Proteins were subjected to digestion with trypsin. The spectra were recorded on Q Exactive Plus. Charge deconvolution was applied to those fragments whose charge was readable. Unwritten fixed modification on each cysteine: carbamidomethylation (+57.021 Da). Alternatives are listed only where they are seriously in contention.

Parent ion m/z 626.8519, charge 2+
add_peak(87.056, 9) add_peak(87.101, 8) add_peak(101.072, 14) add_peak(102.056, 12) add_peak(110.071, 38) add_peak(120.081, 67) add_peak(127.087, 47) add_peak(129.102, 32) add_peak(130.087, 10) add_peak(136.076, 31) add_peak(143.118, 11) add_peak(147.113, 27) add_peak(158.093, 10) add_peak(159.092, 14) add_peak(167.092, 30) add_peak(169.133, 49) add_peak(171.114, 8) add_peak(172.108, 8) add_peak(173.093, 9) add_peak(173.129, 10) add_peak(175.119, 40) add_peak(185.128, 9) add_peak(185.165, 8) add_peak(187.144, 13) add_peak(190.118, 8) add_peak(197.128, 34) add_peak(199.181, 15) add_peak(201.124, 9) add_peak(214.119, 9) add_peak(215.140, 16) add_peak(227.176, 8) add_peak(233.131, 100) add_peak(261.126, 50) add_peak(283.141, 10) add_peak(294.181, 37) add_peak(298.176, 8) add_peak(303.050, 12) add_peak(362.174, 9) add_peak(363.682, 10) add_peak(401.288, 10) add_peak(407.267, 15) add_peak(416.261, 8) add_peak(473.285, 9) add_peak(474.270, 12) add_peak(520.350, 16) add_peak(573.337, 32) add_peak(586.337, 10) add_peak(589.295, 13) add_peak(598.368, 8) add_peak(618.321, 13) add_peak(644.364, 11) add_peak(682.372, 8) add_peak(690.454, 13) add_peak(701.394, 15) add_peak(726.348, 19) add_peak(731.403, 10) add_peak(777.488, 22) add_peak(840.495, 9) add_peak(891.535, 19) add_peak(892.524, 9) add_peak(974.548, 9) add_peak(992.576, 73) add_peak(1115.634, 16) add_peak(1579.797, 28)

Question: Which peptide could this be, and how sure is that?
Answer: {"M[Oxidation]LTNSGILLFK": 0.99}

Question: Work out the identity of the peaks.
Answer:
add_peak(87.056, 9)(imm N) add_peak(87.101, 8)(unassigned) add_peak(101.072, 14)(unassigned) add_peak(102.056, 12)(unassigned) add_peak(110.071, 38)(unassigned) add_peak(120.081, 67)(imm F) add_peak(127.087, 47)(unassigned) add_peak(129.102, 32)(y1-H2O) add_peak(130.087, 10)(y1-NH3) add_peak(136.076, 31)(unassigned) add_peak(143.118, 11)(unassigned) add_peak(147.113, 27)(y1) add_peak(158.093, 10)(unassigned) add_peak(159.092, 14)(unassigned) add_peak(167.092, 30)(unassigned) add_peak(169.133, 49)(unassigned) add_peak(171.114, 8)(unassigned) add_peak(172.108, 8)(unassigned) add_peak(173.093, 9)(unassigned) add_peak(173.129, 10)(unassigned) add_peak(175.119, 40)(unassigned) add_peak(185.128, 9)(unassigned) add_peak(185.165, 8)(unassigned) add_peak(187.144, 13)(unassigned) add_peak(190.118, 8)(unassigned) add_peak(197.128, 34)(b2-CH4SO) add_peak(199.181, 15)(unassigned) add_peak(201.124, 9)(unassigned) add_peak(214.119, 9)(unassigned) add_peak(215.140, 16)(unassigned) add_peak(227.176, 8)(unassigned) add_peak(233.131, 100)(a2) add_peak(261.126, 50)(b2) add_peak(283.141, 10)(unassigned) add_peak(294.181, 37)(y2) add_peak(298.176, 8)(b3-CH4SO) add_peak(303.050, 12)(unassigned) add_peak(362.174, 9)(b3) add_peak(363.682, 10)(unassigned) add_peak(401.288, 10)(unassigned) add_peak(407.267, 15)(y3) add_peak(416.261, 8)(unassigned) add_peak(473.285, 9)(unassigned) add_peak(474.270, 12)(unassigned) add_peak(520.350, 16)(y4) add_peak(573.337, 32)(unassigned) add_peak(586.337, 10)(unassigned) add_peak(589.295, 13)(unassigned) add_peak(598.368, 8)(unassigned) add_peak(618.321, 13)(unassigned) add_peak(644.364, 11)(unassigned) add_peak(682.372, 8)(unassigned) add_peak(690.454, 13)(y6) add_peak(701.394, 15)(unassigned) add_peak(726.348, 19)(unassigned) add_peak(731.403, 10)(unassigned) add_peak(777.488, 22)(y7) add_peak(840.495, 9)(unassigned) add_peak(891.535, 19)(y8) add_peak(892.524, 9)(unassigned) add_peak(974.548, 9)(unassigned) add_peak(992.576, 73)(y9) add_peak(1115.634, 16)(unassigned) add_peak(1579.797, 28)(unassigned)

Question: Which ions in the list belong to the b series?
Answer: b2 and b3.

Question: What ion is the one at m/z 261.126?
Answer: m/z 261.126 = b2; the first 2 residues (ML), charge 1+.

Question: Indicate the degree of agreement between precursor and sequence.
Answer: The mass error is -0.4 ppm, as the calculated m/z is 626.8521.